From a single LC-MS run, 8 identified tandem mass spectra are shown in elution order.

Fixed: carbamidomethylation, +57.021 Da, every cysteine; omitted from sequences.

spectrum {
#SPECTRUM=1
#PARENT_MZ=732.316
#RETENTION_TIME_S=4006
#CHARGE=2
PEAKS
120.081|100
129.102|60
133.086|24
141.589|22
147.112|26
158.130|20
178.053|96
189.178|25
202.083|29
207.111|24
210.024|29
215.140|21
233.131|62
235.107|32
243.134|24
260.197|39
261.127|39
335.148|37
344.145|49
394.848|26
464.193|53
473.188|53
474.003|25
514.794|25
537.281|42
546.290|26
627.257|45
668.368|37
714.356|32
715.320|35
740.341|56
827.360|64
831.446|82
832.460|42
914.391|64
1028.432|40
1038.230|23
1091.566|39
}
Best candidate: FSNSNSSLYECR 99%
Peak annotations: 335.15 = y2, 464.19 = y3, 627.26 = y4, 740.34 = y5, 827.36 = y6, 914.39 = y7, 1028.43 = y8, 235.11 = b2, 207.11 = a2, 120.08 = Imm-F

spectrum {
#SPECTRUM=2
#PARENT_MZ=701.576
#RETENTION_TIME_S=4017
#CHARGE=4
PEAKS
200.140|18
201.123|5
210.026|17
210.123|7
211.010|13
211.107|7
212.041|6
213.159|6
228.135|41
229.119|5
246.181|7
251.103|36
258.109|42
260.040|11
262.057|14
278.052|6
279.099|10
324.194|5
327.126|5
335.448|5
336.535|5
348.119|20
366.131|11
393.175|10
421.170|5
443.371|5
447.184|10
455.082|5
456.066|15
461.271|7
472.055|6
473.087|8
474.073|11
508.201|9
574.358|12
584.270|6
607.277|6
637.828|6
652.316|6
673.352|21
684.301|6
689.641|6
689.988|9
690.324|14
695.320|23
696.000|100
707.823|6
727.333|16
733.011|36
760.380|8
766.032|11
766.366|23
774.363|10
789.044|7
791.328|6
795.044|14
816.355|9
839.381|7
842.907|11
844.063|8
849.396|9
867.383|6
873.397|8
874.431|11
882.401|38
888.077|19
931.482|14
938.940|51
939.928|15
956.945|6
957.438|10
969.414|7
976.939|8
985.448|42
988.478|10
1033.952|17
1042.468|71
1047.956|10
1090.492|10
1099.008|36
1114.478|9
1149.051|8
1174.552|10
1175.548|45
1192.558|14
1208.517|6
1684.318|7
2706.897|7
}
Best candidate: AADYSVINGNDENHKEDNNESQIVK 99%
Peak annotations: 246.18 = y2, 574.36 = y5, 931.48 = y8, 1175.55 = y10, 652.32 = y11^2, 956.95 = y16^2, 985.45 = y17^2, 1042.47 = y18^2, 695.32 = y18^3, 1099.01 = y19^2, 733.01 = y19^3, 766.03 = y20^3, 795.04 = y21^3, 849.40 = y22^3, 258.11 = b3, 421.17 = b4, 508.20 = b5, 607.28 = b6, 976.94 = y17-NH3^2, 1033.95 = y18-NH3^2, 1090.49 = y19-NH3^2, 873.40 = b9-H2O, 393.18 = a4, 348.12 = internal-DYS-H2O, 366.13 = internal-DYS, 766.37 = y20^3 M+1, 957.44 = y16^2 M+1

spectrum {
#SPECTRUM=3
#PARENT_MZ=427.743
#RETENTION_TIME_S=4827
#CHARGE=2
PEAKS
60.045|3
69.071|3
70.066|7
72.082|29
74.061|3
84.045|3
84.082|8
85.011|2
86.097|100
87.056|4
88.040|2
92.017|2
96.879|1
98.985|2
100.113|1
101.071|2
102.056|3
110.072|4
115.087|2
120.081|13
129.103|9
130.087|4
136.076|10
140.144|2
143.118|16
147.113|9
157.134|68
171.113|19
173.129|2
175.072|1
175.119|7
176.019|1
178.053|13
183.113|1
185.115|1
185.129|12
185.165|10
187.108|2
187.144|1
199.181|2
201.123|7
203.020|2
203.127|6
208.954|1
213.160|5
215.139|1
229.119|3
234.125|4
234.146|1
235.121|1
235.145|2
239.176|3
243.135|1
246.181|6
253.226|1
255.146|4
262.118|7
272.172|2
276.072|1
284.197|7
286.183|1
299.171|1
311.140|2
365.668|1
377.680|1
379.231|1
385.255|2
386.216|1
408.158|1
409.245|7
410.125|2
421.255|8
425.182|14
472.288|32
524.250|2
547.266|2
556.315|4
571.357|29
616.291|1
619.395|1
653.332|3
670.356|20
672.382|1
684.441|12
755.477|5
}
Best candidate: AINFYVK 98%
Peak annotations: 147.11 = y1, 246.18 = y2, 409.25 = y3, 556.32 = y4, 670.36 = y5, 185.13 = b2, 299.17 = b3, 129.10 = y1-H2O, 130.09 = y1-NH3, 653.33 = y5-NH3, 157.13 = a2, 234.13 = internal-NF-CO, 262.12 = internal-NF, 311.14 = internal-FY, 425.18 = internal-NFY, 524.25 = internal-NFYV, 72.08 = Imm-V, 84.08 = Imm-K-NH3, 86.10 = Imm-L/I, 87.06 = Imm-N, 120.08 = Imm-F, 136.08 = Imm-Y

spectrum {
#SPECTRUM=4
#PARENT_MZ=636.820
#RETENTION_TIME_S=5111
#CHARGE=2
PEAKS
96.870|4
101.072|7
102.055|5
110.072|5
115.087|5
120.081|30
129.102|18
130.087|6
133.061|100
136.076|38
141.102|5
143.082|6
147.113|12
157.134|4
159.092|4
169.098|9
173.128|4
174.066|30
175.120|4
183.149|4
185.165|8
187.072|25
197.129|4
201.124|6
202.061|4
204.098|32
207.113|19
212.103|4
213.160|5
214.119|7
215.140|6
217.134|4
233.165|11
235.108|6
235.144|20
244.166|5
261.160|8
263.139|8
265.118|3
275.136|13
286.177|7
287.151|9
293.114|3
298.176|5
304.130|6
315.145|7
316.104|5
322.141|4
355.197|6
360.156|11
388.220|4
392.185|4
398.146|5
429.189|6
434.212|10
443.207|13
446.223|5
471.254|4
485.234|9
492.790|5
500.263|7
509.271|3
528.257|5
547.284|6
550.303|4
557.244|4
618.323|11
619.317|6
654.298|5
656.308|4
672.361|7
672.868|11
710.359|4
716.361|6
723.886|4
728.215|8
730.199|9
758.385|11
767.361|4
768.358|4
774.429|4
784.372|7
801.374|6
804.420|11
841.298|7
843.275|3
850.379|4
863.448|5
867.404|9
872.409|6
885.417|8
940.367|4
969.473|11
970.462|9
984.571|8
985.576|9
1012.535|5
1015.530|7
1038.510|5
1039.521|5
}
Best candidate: SFSFSVASPTSR 90%
Peak annotations: 175.12 = y1, 547.28 = y5, 618.32 = y6, 804.42 = y8, 235.11 = b2, 322.14 = b3, 304.13 = b3-H2O, 207.11 = a2, 120.08 = Imm-F

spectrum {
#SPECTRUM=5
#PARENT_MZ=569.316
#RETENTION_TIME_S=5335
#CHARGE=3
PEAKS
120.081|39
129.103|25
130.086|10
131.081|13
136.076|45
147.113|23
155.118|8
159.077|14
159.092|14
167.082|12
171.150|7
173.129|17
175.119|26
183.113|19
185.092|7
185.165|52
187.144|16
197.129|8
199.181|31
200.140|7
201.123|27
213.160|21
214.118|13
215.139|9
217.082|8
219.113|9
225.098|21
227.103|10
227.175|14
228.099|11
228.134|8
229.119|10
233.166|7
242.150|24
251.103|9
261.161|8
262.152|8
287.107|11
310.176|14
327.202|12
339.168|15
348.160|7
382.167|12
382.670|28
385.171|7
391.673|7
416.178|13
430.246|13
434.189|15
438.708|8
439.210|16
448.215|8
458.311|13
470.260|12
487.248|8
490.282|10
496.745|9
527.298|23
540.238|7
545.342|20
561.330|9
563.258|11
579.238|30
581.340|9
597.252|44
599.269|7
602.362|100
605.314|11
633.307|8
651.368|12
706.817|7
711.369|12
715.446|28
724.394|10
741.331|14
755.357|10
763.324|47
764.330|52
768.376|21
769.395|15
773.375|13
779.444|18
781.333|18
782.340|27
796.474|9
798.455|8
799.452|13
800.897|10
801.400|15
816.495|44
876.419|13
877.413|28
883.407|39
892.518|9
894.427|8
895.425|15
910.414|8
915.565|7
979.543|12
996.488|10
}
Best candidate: VLSSDTSTVTIGSGLIR 99%
Peak annotations: 175.12 = y1, 458.31 = y4, 545.34 = y5, 602.36 = y6, 715.45 = y7, 816.50 = y8, 915.57 = y9, 213.16 = b2, 773.38 = b8-H2O, 185.17 = a2

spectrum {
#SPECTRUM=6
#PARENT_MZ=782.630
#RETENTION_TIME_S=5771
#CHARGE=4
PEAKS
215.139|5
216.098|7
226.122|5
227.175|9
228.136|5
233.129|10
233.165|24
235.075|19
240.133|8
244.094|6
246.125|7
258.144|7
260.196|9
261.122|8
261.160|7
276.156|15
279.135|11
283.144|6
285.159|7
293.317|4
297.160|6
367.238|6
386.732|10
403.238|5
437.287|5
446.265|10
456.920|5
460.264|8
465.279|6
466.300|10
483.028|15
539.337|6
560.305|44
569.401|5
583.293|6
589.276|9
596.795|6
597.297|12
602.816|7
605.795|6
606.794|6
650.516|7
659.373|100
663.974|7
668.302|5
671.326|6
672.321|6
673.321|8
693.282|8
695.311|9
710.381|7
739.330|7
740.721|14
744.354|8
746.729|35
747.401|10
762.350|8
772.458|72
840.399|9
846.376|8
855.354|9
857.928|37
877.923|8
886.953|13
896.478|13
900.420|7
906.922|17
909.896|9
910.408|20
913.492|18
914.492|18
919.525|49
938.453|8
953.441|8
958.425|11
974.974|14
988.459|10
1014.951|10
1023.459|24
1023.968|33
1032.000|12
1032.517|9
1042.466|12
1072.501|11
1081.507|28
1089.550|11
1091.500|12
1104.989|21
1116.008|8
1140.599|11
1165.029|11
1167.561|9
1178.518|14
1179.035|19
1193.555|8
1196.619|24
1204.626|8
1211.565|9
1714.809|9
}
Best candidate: M(ox)SPYELVQHKEESDEIGGYFIVNGIEK 90%
Peak annotations: 276.16 = y2, 446.27 = y4, 560.31 = y5, 659.37 = y6, 772.46 = y7, 386.73 = y7^2, 919.53 = y8, 460.26 = y8^2, 235.08 = b2, 744.35 = b12^2, 909.90 = b15^2, 1023.46 = b18^2, 1104.99 = b19^2, 1178.52 = b20^2, 258.14 = y2-H2O, 673.32 = b6-CH4SO, 606.79 = b10-NH3^2, 1014.95 = b18-NH3^2, 228.14 = internal-IGG, 1023.97 = b18^2 M+1

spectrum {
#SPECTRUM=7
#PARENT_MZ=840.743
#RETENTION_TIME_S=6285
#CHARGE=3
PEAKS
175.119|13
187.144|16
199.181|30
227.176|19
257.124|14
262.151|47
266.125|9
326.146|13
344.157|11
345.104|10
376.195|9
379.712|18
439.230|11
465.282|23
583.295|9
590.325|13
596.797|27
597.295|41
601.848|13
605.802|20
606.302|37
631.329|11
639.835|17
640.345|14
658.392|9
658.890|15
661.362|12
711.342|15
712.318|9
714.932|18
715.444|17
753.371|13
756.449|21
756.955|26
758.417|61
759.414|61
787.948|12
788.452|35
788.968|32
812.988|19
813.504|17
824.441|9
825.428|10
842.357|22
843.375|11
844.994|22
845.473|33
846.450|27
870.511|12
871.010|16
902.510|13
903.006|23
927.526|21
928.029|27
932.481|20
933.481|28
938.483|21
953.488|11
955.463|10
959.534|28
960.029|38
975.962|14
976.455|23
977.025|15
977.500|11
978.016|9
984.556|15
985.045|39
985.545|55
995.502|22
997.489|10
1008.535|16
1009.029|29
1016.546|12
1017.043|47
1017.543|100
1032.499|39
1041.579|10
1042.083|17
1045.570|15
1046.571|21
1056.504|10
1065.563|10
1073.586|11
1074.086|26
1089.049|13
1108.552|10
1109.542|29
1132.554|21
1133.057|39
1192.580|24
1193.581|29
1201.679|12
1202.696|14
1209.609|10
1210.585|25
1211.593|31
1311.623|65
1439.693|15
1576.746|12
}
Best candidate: AGQSILCTIHQPSATLFEEFDR 99%
Peak annotations: 175.12 = y1, 842.36 = y6, 955.46 = y7, 1056.50 = y8, 1311.62 = y11, 1439.69 = y12, 1576.75 = y13, 975.96 = y16^2, 1032.50 = y17^2, 1089.05 = y18^2, 1132.55 = y19^2, 257.12 = b3, 344.16 = b4, 1209.61 = b11, 1109.54 = y9-H2O, 711.34 = y12-H2O^2, 326.15 = b4-H2O, 439.23 = b5-H2O, 1192.58 = b11-NH3, 596.80 = b11-NH3^2, 976.46 = y16^2 M+1, 1133.06 = y19^2 M+1, 1193.58 = b11-NH3 M+1

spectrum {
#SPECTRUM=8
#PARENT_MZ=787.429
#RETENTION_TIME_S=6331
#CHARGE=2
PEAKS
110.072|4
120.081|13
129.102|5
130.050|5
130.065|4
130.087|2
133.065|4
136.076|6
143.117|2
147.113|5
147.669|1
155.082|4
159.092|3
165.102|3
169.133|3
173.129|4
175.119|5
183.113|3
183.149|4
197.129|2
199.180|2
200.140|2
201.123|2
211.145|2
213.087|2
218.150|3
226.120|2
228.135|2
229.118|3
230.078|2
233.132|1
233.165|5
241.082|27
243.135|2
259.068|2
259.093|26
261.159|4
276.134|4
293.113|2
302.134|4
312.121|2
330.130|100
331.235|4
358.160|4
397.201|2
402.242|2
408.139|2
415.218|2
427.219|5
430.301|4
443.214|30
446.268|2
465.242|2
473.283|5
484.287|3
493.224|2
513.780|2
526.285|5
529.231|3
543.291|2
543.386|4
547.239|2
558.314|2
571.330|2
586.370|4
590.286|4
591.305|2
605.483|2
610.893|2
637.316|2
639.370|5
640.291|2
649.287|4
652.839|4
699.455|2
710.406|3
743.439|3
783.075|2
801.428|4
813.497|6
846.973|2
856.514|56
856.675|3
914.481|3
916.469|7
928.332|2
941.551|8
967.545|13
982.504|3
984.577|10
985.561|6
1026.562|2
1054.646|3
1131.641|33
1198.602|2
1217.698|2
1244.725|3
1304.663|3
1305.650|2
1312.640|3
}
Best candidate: (ac)-SEAIFQPTDIVLAK 99%
Peak annotations: 147.11 = y1, 218.15 = y2, 331.24 = y3, 430.30 = y4, 543.39 = y5, 856.51 = y8, 984.58 = y9, 1131.64 = y10, 1244.73 = y11, 130.05 = b1, 259.09 = b2, 330.13 = b3, 443.21 = b4, 590.29 = b5, 129.10 = y1-H2O, 130.09 = y1-NH3, 200.14 = y2-H2O, 201.12 = y2-NH3, 967.55 = y9-NH3, 241.08 = b2-H2O, 312.12 = b3-H2O, 302.13 = a3, 415.22 = a4, 226.12 = internal-QP, 229.12 = internal-DI, 233.17 = internal-IF-CO, 261.16 = internal-IF, 276.13 = internal-FQ, 427.22 = internal-PTDI, 526.29 = internal-PTDIV, 639.37 = internal-PTDIVL, 120.08 = Imm-F

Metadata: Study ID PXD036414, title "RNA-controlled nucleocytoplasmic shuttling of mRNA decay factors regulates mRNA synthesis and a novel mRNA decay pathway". Sample source (organism): Saccharomyces cerevisiae. The study asks how nucleocytoplasmic shuttling of the yeast mRNA decay factor Xrn1, imported by the karyopherin Kap120 through two nuclear localization sequences, controls mRNA synthesis and decay. Proteomics runs profile the interactome of FLAG-tagged Xrn1 purified from yeast. Enzyme: trypsin. Setup: Q Exactive, HCD.